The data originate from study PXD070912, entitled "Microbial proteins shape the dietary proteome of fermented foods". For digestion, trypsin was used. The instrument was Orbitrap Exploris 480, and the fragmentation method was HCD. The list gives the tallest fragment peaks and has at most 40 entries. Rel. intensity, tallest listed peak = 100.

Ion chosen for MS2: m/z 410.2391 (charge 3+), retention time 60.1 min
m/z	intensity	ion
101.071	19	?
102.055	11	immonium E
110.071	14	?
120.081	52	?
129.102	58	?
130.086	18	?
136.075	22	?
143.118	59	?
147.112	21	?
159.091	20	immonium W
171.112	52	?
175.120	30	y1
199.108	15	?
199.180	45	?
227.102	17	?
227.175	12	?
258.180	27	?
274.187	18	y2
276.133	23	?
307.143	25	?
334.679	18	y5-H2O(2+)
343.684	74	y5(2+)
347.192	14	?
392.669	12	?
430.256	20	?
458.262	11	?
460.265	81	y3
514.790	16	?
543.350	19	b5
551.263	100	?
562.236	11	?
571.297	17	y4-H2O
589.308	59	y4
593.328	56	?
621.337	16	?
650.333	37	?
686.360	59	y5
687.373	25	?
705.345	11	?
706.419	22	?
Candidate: LKTSLPEWVR - high
Mass error: -1.7 ppm; Explained intensity: 33%; Backbone bonds with an ion: 5 of 9; Precursor neutral mass: 1227.695 Da